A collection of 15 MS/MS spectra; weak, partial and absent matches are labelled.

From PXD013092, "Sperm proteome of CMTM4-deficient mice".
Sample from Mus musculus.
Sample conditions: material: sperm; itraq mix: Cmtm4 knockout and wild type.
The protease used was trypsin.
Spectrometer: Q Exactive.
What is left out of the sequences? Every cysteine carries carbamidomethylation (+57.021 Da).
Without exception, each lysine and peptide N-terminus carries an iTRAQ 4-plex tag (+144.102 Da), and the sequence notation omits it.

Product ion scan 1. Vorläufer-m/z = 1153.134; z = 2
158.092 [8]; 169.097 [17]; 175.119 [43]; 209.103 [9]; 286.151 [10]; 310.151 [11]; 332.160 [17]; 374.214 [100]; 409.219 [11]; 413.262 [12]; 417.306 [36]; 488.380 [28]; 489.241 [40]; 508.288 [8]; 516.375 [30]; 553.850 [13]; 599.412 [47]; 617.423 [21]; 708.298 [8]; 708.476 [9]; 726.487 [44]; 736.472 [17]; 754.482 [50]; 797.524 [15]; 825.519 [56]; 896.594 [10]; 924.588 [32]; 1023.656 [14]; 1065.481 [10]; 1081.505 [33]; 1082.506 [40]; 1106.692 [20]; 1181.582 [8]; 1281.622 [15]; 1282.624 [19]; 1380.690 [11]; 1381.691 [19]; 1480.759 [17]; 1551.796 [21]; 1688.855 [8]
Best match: KVTHAVVTVPAYFN[+0.9840]DAQR (98%)
Matched peaks:
158.092 [8] [y1-17]; 169.097 [17] [int(PA)]; 175.119 [43] [y1]; 209.103 [9] [int(HA)]; 286.151 [10] [y2-17]; 310.151 [11] [int(THA)]; 332.160 [17] [int(PAY)]; 374.214 [100] [y3]; 409.219 [11] [int(VTHA)]; 413.262 [12] [none]; 417.306 [36] [b1]; 488.380 [28] [a2]; 489.241 [40] [y4]; 508.288 [8] [none]; 516.375 [30] [b2]; 553.850 [13] [none]; 599.412 [47] [b3-18]; 617.423 [21] [b3]; 708.298 [8] [none]; 708.476 [9] [none]; 726.487 [44] [a4]; 736.472 [17] [b4-18]; 754.482 [50] [b4]; 797.524 [15] [a5]; 825.519 [56] [b5]; 896.594 [10] [a6]; 924.588 [32] [b6]; 1023.656 [14] [b7]; 1065.481 [10] [none]; 1081.505 [33] [none]; 1082.506 [40] [none]; 1106.692 [20] [b8-18]; 1181.582 [8] [none]; 1281.622 [15] [none]; 1282.624 [19] [y11]; 1380.690 [11] [none]; 1381.691 [19] [y12]; 1480.759 [17] [y13]; 1551.796 [21] [y14]; 1688.855 [8] [y15]

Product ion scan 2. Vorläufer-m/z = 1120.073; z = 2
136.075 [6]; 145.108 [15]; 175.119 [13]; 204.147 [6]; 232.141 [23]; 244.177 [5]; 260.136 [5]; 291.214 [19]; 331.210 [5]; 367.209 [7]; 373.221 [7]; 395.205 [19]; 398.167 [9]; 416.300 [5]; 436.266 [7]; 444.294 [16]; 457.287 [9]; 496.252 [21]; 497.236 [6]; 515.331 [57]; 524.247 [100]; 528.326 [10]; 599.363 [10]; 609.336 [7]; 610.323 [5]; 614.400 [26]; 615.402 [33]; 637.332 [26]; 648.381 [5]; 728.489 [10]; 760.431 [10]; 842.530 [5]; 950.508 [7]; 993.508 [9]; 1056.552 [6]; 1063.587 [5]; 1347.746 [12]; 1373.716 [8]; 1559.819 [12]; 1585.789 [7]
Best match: SYELPDGQVITIGN[+0.9840]ERFR (50%); or SYELPDGQVITIGNER[+0.9840]FR (10%)
Matched peaks, taking the likeliest candidate:
136.075 [6] [imm(Y)]; 145.108 [15] [cleaved tag]; 175.119 [13] [y1]; 204.147 [6] [a1]; 232.141 [23] [b1]; 244.177 [5] [none]; 260.136 [5] [none]; 291.214 [19] [none]; 331.210 [5] [none]; 367.209 [7] [a2]; 373.221 [7] [none]; 395.205 [19] [b2]; 398.167 [9] [int(PDGQ)]; 416.300 [5] [none]; 436.266 [7] [none]; 444.294 [16] [none]; 457.287 [9] [none]; 496.252 [21] [a3]; 497.236 [6] [int(PDGQV)]; 515.331 [57] [none]; 524.247 [100] [b3]; 528.326 [10] [none]; 599.363 [10] [none]; 609.336 [7] [a4]; 610.323 [5] [int(PDGQVI)]; 614.400 [26] [none]; 615.402 [33] [none]; 637.332 [26] [b4]; 648.381 [5] [none]; 728.489 [10] [none]; 760.431 [10] [none]; 842.530 [5] [none]; 950.508 [7] [none]; 993.508 [9] [y8]; 1056.552 [6] [none]; 1063.587 [5] [none]; 1347.746 [12] [none]; 1373.716 [8] [y12-17]; 1559.819 [12] [none]; 1585.789 [7] [y14-17]

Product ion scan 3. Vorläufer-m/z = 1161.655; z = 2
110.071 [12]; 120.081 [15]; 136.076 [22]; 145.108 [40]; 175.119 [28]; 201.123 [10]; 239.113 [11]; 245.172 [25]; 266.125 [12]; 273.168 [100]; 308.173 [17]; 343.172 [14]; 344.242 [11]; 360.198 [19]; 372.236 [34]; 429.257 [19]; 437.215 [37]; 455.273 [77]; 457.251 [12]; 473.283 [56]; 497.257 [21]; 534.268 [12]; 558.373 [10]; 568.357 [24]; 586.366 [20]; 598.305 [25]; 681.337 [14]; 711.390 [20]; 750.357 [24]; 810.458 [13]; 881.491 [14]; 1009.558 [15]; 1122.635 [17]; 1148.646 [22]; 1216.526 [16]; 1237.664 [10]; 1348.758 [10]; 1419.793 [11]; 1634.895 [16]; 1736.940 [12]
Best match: QVTITGSAASISLAQYLINAR picked at isotope +1 (99%)
Matched peaks:
110.071 [12] [none]; 120.081 [15] [none]; 136.076 [22] [imm(Y)]; 145.108 [40] [cleaved tag]; 175.119 [28] [y1]; 201.123 [10] [int(VT)]; 239.113 [11] [none]; 245.172 [25] [a1]; 266.125 [12] [none]; 273.168 [100] [b1]; 308.173 [17] [none]; 343.172 [14] [y3-17]; 344.242 [11] [a2]; 360.198 [19] [y3]; 372.236 [34] [b2]; 429.257 [19] [none]; 437.215 [37] [none]; 455.273 [77] [b3-18]; 457.251 [12] [none]; 473.283 [56] [b3]; 497.257 [21] [none]; 534.268 [12] [none]; 558.373 [10] [a4]; 568.357 [24] [b4-18]; 586.366 [20] [b4]; 598.305 [25] [none]; 681.337 [14] [none]; 711.390 [20] [none]; 750.357 [24] [none]; 810.458 [13] [none]; 881.491 [14] [none]; 1009.558 [15] [none]; 1122.635 [17] [none]; 1148.646 [22] [y10]; 1216.526 [16] [none]; 1237.664 [10] [none]; 1348.758 [10] [y12]; 1419.793 [11] [y13]; 1634.895 [16] [y16]; 1736.940 [12] [none]

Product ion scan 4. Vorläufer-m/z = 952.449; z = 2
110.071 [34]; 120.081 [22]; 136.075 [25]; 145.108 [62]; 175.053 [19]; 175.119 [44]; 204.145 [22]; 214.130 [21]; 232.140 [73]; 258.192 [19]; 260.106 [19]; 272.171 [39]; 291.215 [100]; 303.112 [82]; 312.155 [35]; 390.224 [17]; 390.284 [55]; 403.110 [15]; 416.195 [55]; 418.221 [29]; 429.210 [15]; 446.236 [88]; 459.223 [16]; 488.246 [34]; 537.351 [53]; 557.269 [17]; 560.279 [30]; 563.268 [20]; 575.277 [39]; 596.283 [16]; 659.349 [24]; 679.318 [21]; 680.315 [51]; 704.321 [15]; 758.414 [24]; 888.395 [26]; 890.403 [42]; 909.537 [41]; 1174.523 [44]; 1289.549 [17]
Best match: SWPVDFHWEEPSSR picked at isotope +1 (99%)
Matched peaks:
110.071 [34] [imm(H)]; 120.081 [22] [imm(F)]; 136.075 [25] [none]; 145.108 [62] [cleaved tag]; 175.053 [19] [none]; 175.119 [44] [y1]; 204.145 [22] [a1]; 214.130 [21] [none]; 232.140 [73] [b1]; 258.192 [19] [none]; 260.106 [19] [none]; 272.171 [39] [none]; 291.215 [100] [none]; 303.112 [82] [none]; 312.155 [35] [int(PVD)]; 390.224 [17] [a2]; 390.284 [55] [none]; 403.110 [15] [none]; 416.195 [55] [none]; 418.221 [29] [b2]; 429.210 [15] [y4-17]; 446.236 [88] [y4]; 459.223 [16] [int(PVDF)]; 488.246 [34] [none]; 537.351 [53] [none]; 557.269 [17] [y5-18]; 560.279 [30] [none]; 563.268 [20] [none]; 575.277 [39] [y5]; 596.283 [16] [int(PVDFH)]; 659.349 [24] [none]; 679.318 [21] [none]; 680.315 [51] [none]; 704.321 [15] [y6]; 758.414 [24] [none]; 888.395 [26] [none]; 890.403 [42] [y7]; 909.537 [41] [none]; 1174.523 [44] [y9]; 1289.549 [17] [y10]

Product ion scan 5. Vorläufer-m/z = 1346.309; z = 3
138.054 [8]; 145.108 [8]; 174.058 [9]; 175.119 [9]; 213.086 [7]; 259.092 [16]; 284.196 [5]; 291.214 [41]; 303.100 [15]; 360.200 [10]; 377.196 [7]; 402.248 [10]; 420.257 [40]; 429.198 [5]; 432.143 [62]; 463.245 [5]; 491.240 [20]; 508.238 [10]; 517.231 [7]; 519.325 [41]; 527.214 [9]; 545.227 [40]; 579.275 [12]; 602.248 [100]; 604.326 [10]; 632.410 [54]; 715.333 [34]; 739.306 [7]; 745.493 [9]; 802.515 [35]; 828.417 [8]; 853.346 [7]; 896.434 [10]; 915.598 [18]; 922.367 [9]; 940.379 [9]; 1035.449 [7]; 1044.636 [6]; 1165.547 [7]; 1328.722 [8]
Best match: TMMACGGSIQTSVNALVPDVLGHCQVFEETQIGGER picked at isotope +1 (55%)
Matched peaks:
138.054 [8] [none]; 145.108 [8] [cleaved tag]; 174.058 [9] [none]; 175.119 [9] [y1]; 213.086 [7] [none]; 259.092 [16] [none]; 284.196 [5] [none]; 291.214 [41] [none]; 303.100 [15] [none]; 360.200 [10] [none]; 377.196 [7] [b2]; 402.248 [10] [none]; 420.257 [40] [none]; 429.198 [5] [none]; 432.143 [62] [none]; 463.245 [5] [none]; 491.240 [20] [none]; 508.238 [10] [b3]; 517.231 [7] [none]; 519.325 [41] [none]; 527.214 [9] [none]; 545.227 [40] [none]; 579.275 [12] [b4]; 602.248 [100] [none]; 604.326 [10] [none]; 632.410 [54] [none]; 715.333 [34] [none]; 739.306 [7] [b5]; 745.493 [9] [none]; 802.515 [35] [none]; 828.417 [8] [none]; 853.346 [7] [b7]; 896.434 [10] [none]; 915.598 [18] [none]; 922.367 [9] [b8-18]; 940.379 [9] [b8]; 1035.449 [7] [b9-18]; 1044.636 [6] [none]; 1165.547 [7] [y10]; 1328.722 [8] [none]

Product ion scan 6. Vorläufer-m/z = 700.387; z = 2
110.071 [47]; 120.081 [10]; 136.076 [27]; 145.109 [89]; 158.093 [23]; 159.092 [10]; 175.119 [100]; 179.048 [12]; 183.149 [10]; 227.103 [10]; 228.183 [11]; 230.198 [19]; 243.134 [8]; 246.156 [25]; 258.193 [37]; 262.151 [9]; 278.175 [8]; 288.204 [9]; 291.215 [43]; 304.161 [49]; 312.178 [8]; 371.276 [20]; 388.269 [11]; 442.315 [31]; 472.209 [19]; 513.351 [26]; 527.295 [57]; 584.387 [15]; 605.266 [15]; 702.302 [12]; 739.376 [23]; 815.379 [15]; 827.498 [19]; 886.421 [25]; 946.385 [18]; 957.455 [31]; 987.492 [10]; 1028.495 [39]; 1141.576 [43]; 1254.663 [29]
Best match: ILAAALTECHR picked at isotope +1 (99%)
Matched peaks:
110.071 [47] [imm(H)]; 120.081 [10] [none]; 136.076 [27] [none]; 145.109 [89] [cleaved tag]; 158.093 [23] [y1-17]; 159.092 [10] [none]; 175.119 [100] [y1]; 179.048 [12] [none]; 183.149 [10] [none]; 227.103 [10] [none]; 228.183 [11] [none]; 230.198 [19] [a1]; 243.134 [8] [none]; 246.156 [25] [none]; 258.193 [37] [b1]; 262.151 [9] [none]; 278.175 [8] [none]; 288.204 [9] [none]; 291.215 [43] [none]; 304.161 [49] [none]; 312.178 [8] [y2]; 371.276 [20] [b2]; 388.269 [11] [none]; 442.315 [31] [b3]; 472.209 [19] [y3]; 513.351 [26] [b4]; 527.295 [57] [none]; 584.387 [15] [b5]; 605.266 [15] [none]; 702.302 [12] [y5]; 739.376 [23] [none]; 815.379 [15] [y6]; 827.498 [19] [none]; 886.421 [25] [y7]; 946.385 [18] [none]; 957.455 [31] [y8]; 987.492 [10] [none]; 1028.495 [39] [y9]; 1141.576 [43] [y10]; 1254.663 [29] [none]

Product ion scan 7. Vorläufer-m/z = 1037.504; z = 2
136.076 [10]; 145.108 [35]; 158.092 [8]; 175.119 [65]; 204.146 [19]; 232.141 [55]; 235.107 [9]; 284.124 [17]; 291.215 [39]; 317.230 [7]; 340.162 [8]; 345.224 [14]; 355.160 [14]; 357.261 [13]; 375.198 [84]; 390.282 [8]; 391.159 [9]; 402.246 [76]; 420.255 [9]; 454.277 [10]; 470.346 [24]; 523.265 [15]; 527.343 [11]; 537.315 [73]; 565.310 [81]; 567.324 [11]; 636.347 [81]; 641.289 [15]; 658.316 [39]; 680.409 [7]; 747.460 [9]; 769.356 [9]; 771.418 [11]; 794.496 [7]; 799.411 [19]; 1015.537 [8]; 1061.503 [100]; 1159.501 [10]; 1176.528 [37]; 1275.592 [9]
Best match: SLGYAYVN[+0.9840]FQQPADAER (98%)
Matched peaks:
136.076 [10] [imm(Y)]; 145.108 [35] [cleaved tag]; 158.092 [8] [y1-17]; 175.119 [65] [y1]; 204.146 [19] [a1]; 232.141 [55] [b1]; 235.107 [9] [int(YA)]; 284.124 [17] [int(PAD)]; 291.215 [39] [none]; 317.230 [7] [a2]; 340.162 [8] [none]; 345.224 [14] [b2]; 355.160 [14] [int(PADA)]; 357.261 [13] [none]; 375.198 [84] [y3]; 390.282 [8] [none]; 391.159 [9] [int(N[+0.9840]FQ)]; 402.246 [76] [b3]; 420.255 [9] [none]; 454.277 [10] [none]; 470.346 [24] [none]; 523.265 [15] [none]; 527.343 [11] [none]; 537.315 [73] [a4]; 565.310 [81] [b4]; 567.324 [11] [none]; 636.347 [81] [b5]; 641.289 [15] [y6-17]; 658.316 [39] [y6]; 680.409 [7] [none]; 747.460 [9] [none]; 769.356 [9] [none]; 771.418 [11] [a6]; 794.496 [7] [none]; 799.411 [19] [b6]; 1015.537 [8] [none]; 1061.503 [100] [y9]; 1159.501 [10] [y10-17]; 1176.528 [37] [y10]; 1275.592 [9] [y11]

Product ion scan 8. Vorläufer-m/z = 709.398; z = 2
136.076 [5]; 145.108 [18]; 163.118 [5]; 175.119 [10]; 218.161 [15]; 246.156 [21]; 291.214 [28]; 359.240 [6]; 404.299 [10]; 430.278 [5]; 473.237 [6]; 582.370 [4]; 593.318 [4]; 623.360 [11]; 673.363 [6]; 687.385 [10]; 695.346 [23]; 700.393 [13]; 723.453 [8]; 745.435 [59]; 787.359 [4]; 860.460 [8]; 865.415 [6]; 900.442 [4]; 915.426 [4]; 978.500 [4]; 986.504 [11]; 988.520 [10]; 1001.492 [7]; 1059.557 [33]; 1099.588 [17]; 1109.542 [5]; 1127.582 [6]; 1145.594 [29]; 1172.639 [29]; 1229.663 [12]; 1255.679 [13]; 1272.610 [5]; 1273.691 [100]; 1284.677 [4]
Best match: TIAQDYGVLK, carrying a sodium ion in place of a proton (+21.982 Da) at an undetermined site (90%)
Matched peaks:
136.076 [5] [imm(Y)]; 145.108 [18] [cleaved tag]; 163.118 [5] [none]; 175.119 [10] [none]; 218.161 [15] [a1]; 246.156 [21] [b1]; 291.214 [28] [y1]; 359.240 [6] [b2]; 404.299 [10] [y2]; 430.278 [5] [b3]; 473.237 [6] [none]; 582.370 [4] [none]; 593.318 [4] [none]; 623.360 [11] [none]; 673.363 [6] [none]; 687.385 [10] [none]; 695.346 [23] [b5]; 700.393 [13] [parent-18^2+]; 723.453 [8] [y5]; 745.435 [59] [none]; 787.359 [4] [none]; 860.460 [8] [y6]; 865.415 [6] [none]; 900.442 [4] [none]; 915.426 [4] [b7]; 978.500 [4] [none]; 986.504 [11] [none]; 988.520 [10] [y7]; 1001.492 [7] [none]; 1059.557 [33] [y8]; 1099.588 [17] [a9]; 1109.542 [5] [none]; 1127.582 [6] [b9]; 1145.594 [29] [none]; 1172.639 [29] [y9]; 1229.663 [12] [none]; 1255.679 [13] [none]; 1272.610 [5] [none]; 1273.691 [100] [none]; 1284.677 [4] [none]

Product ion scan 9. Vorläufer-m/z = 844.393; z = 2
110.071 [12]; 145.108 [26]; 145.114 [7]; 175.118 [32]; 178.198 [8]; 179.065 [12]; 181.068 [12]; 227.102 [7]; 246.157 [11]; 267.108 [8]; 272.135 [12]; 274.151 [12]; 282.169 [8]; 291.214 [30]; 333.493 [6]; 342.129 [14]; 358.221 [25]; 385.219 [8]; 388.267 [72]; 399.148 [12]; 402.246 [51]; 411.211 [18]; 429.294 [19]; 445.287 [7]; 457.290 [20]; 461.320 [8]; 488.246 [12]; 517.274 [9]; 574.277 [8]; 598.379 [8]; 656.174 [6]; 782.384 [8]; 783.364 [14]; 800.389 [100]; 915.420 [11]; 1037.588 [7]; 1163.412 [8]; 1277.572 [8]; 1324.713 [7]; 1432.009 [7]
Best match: HEYQAN[+0.9840]GPEDLNR (90%)
Matched peaks:
110.071 [12] [imm(H)]; 145.108 [26] [cleaved tag]; 145.114 [7] [none]; 175.118 [32] [y1]; 178.198 [8] [none]; 179.065 [12] [none]; 181.068 [12] [none]; 227.102 [7] [int(PE)]; 246.157 [11] [none]; 267.108 [8] [none]; 272.135 [12] [y2-17]; 274.151 [12] [none]; 282.169 [8] [b1]; 291.214 [30] [none]; 333.493 [6] [none]; 342.129 [14] [int(PED)]; 358.221 [25] [none]; 385.219 [8] [y3-17]; 388.267 [72] [none]; 399.148 [12] [int(N[+0.9840]GPE)]; 402.246 [51] [y3]; 411.211 [18] [b2]; 429.294 [19] [none]; 445.287 [7] [none]; 457.290 [20] [none]; 461.320 [8] [none]; 488.246 [12] [none]; 517.274 [9] [y4]; 574.277 [8] [b3]; 598.379 [8] [none]; 656.174 [6] [none]; 782.384 [8] [y7-18]; 783.364 [14] [y7-17]; 800.389 [100] [y7]; 915.420 [11] [y8]; 1037.588 [7] [none]; 1163.412 [8] [none]; 1277.572 [8] [y11]; 1324.713 [7] [none]; 1432.009 [7] [none]

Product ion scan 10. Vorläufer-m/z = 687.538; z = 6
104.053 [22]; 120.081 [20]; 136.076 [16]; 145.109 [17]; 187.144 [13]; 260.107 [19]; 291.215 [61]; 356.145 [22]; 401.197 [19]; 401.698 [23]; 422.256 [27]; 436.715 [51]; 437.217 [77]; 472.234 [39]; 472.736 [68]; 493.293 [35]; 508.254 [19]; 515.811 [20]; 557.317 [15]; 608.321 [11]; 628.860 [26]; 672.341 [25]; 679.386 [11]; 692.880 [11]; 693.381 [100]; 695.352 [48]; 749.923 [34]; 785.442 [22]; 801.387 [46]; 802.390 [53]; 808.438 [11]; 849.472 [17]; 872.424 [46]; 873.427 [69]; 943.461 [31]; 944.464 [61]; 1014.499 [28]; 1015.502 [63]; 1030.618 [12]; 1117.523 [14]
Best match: QSKPVTTPEEIAQVATISAN[+0.9840]GDKDIGNIISDAMK picked at isotope +1 (70%); or QSKPVTTPEEIAQVATISANGDKDIGN[+0.9840]IISDAMK picked at isotope +1 (15%)
Matched peaks, taking the likeliest candidate:
104.053 [22] [imm(M)]; 120.081 [20] [none]; 136.076 [16] [none]; 145.109 [17] [cleaved tag]; 187.144 [13] [none]; 260.107 [19] [none]; 291.215 [61] [y1]; 356.145 [22] [int(PEE)]; 401.197 [19] [none]; 401.698 [23] [none]; 422.256 [27] [y2]; 436.715 [51] [none]; 437.217 [77] [none]; 472.234 [39] [none]; 472.736 [68] [none]; 493.293 [35] [y3]; 508.254 [19] [none]; 515.811 [20] [b7^2+]; 557.317 [15] [none]; 608.321 [11] [y4]; 628.860 [26] [b9^2+]; 672.341 [25] [none]; 679.386 [11] [none]; 692.880 [11] [none]; 693.381 [100] [b10^2+]; 695.352 [48] [y5]; 749.923 [34] [b11^2+]; 785.442 [22] [b12^2+]; 801.387 [46] [none]; 802.390 [53] [none]; 808.438 [11] [y6]; 849.472 [17] [b13^2+]; 872.424 [46] [none]; 873.427 [69] [none]; 943.461 [31] [none]; 944.464 [61] [none]; 1014.499 [28] [none]; 1015.502 [63] [none]; 1030.618 [12] [b7]; 1117.523 [14] [none]

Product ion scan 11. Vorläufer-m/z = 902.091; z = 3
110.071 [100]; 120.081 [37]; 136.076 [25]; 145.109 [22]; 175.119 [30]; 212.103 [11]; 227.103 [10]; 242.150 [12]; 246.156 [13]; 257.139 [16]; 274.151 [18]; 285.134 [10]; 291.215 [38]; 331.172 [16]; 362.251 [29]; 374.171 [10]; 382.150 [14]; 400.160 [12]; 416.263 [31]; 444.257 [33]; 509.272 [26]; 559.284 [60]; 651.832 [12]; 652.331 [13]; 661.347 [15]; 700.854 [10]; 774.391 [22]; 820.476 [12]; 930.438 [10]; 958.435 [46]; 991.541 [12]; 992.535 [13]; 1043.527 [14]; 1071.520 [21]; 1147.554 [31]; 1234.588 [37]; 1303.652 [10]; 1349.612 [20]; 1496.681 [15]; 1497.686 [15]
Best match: EGLN[+0.9840]GGGGGGGIHFDSPFEFGFTFR (99%)
Matched peaks:
110.071 [100] [imm(H)]; 120.081 [37] [imm(F)]; 136.076 [25] [none]; 145.109 [22] [cleaved tag]; 175.119 [30] [y1]; 212.103 [11] [none]; 227.103 [10] [none]; 242.150 [12] [none]; 246.156 [13] [a1]; 257.139 [16] [int(HF-28)]; 274.151 [18] [b1]; 285.134 [10] [int(HF)]; 291.215 [38] [none]; 331.172 [16] [b2]; 362.251 [29] [none]; 374.171 [10] [int(PFE)]; 382.150 [14] [none]; 400.160 [12] [int(HFD)]; 416.263 [31] [a3]; 444.257 [33] [b3]; 509.272 [26] [none]; 559.284 [60] [b4]; 651.832 [12] [none]; 652.331 [13] [none]; 661.347 [15] [none]; 700.854 [10] [none]; 774.391 [22] [y6]; 820.476 [12] [none]; 930.438 [10] [a11]; 958.435 [46] [b11]; 991.541 [12] [none]; 992.535 [13] [none]; 1043.527 [14] [a12]; 1071.520 [21] [b12]; 1147.554 [31] [y9]; 1234.588 [37] [y10]; 1303.652 [10] [none]; 1349.612 [20] [y11]; 1496.681 [15] [y12]; 1497.686 [15] [y12 isotope]

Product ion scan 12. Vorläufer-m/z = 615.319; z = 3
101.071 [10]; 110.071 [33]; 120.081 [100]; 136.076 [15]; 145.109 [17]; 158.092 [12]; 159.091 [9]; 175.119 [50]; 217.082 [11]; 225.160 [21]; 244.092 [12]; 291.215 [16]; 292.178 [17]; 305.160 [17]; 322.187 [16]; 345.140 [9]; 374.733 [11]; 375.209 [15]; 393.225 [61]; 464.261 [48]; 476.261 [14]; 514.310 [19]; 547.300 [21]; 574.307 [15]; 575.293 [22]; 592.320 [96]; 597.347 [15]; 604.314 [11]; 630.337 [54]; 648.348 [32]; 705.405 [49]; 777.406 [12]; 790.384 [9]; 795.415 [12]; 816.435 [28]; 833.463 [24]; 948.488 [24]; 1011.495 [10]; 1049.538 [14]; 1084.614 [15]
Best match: FTPGTFTN[+0.9840]QIQAAFR (99%)
Matched peaks:
101.071 [10] [imm(Q)]; 110.071 [33] [none]; 120.081 [100] [imm(F)]; 136.076 [15] [none]; 145.109 [17] [cleaved tag]; 158.092 [12] [y1-17]; 159.091 [9] [none]; 175.119 [50] [y1]; 217.082 [11] [int(TN[+0.9840])]; 225.160 [21] [none]; 244.092 [12] [int(N[+0.9840]Q)]; 291.215 [16] [none]; 292.178 [17] [b1]; 305.160 [17] [y2-17]; 322.187 [16] [y2]; 345.140 [9] [int(TN[+0.9840]Q)]; 374.733 [11] [none]; 375.209 [15] [none]; 393.225 [61] [b2]; 464.261 [48] [y4]; 476.261 [14] [none]; 514.310 [19] [none]; 547.300 [21] [b4]; 574.307 [15] [none]; 575.293 [22] [y5-17]; 592.320 [96] [y5]; 597.347 [15] [none]; 604.314 [11] [none]; 630.337 [54] [b5-18]; 648.348 [32] [b5]; 705.405 [49] [y6]; 777.406 [12] [b6-18]; 790.384 [9] [none]; 795.415 [12] [b6]; 816.435 [28] [y7-17]; 833.463 [24] [y7]; 948.488 [24] [y8]; 1011.495 [10] [b8]; 1049.538 [14] [y9]; 1084.614 [15] [none]

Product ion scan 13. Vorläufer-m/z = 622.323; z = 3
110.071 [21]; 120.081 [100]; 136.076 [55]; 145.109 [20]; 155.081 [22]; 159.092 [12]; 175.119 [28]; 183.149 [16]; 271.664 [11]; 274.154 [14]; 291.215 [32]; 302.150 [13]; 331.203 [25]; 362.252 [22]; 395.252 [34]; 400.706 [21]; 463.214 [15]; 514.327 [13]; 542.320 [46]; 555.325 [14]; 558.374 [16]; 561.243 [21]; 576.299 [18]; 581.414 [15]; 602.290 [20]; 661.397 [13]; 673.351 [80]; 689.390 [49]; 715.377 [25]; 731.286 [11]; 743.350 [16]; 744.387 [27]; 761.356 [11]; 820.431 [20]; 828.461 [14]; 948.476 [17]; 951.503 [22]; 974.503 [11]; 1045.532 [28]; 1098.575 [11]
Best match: LHFFMPGFAPLTAQGS (99%)
Matched peaks:
110.071 [21] [imm(H)]; 120.081 [100] [imm(F)]; 136.076 [55] [none]; 145.109 [20] [cleaved tag]; 155.081 [22] [int(PG)]; 159.092 [12] [none]; 175.119 [28] [none]; 183.149 [16] [none]; 271.664 [11] [b3^2+]; 274.154 [14] [none]; 291.215 [32] [none]; 302.150 [13] [int(PGF)]; 331.203 [25] [none]; 362.252 [22] [none]; 395.252 [34] [b2]; 400.706 [21] [none]; 463.214 [15] [y5]; 514.327 [13] [a3]; 542.320 [46] [b3]; 555.325 [14] [none]; 558.374 [16] [none]; 561.243 [21] [none]; 576.299 [18] [y6]; 581.414 [15] [none]; 602.290 [20] [none]; 661.397 [13] [a4]; 673.351 [80] [y7]; 689.390 [49] [b4]; 715.377 [25] [none]; 731.286 [11] [none]; 743.350 [16] [none]; 744.387 [27] [y8]; 761.356 [11] [none]; 820.431 [20] [b5]; 828.461 [14] [none]; 948.476 [17] [y10]; 951.503 [22] [none]; 974.503 [11] [b7]; 1045.532 [28] [y11]; 1098.575 [11] [none]

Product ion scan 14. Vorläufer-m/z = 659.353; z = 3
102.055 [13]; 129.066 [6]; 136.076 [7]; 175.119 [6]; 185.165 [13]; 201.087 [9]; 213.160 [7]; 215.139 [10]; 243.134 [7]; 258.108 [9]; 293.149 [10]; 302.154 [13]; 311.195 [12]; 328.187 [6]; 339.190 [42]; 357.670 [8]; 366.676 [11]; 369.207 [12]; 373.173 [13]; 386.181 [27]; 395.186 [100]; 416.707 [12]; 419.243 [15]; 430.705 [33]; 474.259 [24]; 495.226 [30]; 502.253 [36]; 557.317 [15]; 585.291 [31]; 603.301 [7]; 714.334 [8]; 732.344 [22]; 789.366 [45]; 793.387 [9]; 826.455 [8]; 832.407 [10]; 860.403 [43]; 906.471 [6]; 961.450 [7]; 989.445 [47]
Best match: NIANPTAMLLSATN[+0.9840]MLR (70%)
Matched peaks:
102.055 [13] [none]; 129.066 [6] [none]; 136.076 [7] [none]; 175.119 [6] [y1]; 185.165 [13] [none]; 201.087 [9] [none]; 213.160 [7] [none]; 215.139 [10] [none]; 243.134 [7] [none]; 258.108 [9] [none]; 293.149 [10] [none]; 302.154 [13] [none]; 311.195 [12] [none]; 328.187 [6] [none]; 339.190 [42] [none]; 357.670 [8] [none]; 366.676 [11] [none]; 369.207 [12] [none]; 373.173 [13] [none]; 386.181 [27] [none]; 395.186 [100] [none]; 416.707 [12] [none]; 419.243 [15] [y3]; 430.705 [33] [none]; 474.259 [24] [none]; 495.226 [30] [none]; 502.253 [36] [none]; 557.317 [15] [b4]; 585.291 [31] [none]; 603.301 [7] [none]; 714.334 [8] [none]; 732.344 [22] [none]; 789.366 [45] [none]; 793.387 [9] [y7]; 826.455 [8] [b7]; 832.407 [10] [none]; 860.403 [43] [none]; 906.471 [6] [y8]; 961.450 [7] [none]; 989.445 [47] [none]

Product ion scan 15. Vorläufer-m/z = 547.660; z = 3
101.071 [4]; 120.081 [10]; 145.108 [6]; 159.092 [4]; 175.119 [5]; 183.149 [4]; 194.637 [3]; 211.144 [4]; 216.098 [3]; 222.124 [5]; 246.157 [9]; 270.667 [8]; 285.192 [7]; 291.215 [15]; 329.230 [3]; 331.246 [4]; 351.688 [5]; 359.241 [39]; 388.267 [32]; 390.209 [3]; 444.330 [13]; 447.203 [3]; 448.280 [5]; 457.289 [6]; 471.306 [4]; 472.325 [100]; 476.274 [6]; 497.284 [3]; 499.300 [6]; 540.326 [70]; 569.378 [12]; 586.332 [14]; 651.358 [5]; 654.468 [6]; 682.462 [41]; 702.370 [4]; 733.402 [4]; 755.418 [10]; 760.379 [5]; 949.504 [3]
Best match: TIIPLIS[-18.0106]QCTPK (50%); or TIIPLISQCT[-18.0106]PK (40%)
Matched peaks, taking the likeliest candidate:
101.071 [4] [imm(Q)]; 120.081 [10] [none]; 145.108 [6] [cleaved tag]; 159.092 [4] [none]; 175.119 [5] [none]; 183.149 [4] [int(IP-28)]; 194.637 [3] [y2^2+]; 211.144 [4] [int(IP)]; 216.098 [3] [none]; 222.124 [5] [none]; 246.157 [9] [b1]; 270.667 [8] [none]; 285.192 [7] [none]; 291.215 [15] [y1]; 329.230 [3] [none]; 331.246 [4] [a2]; 351.688 [5] [none]; 359.241 [39] [b2]; 388.267 [32] [y2]; 390.209 [3] [none]; 444.330 [13] [a3]; 447.203 [3] [none]; 448.280 [5] [none]; 457.289 [6] [none]; 471.306 [4] [y3-18]; 472.325 [100] [b3]; 476.274 [6] [none]; 497.284 [3] [none]; 499.300 [6] [none]; 540.326 [70] [none]; 569.378 [12] [b4]; 586.332 [14] [none]; 651.358 [5] [none]; 654.468 [6] [a5]; 682.462 [41] [b5]; 702.370 [4] [none]; 733.402 [4] [none]; 755.418 [10] [none]; 760.379 [5] [y5-17]; 949.504 [3] [none]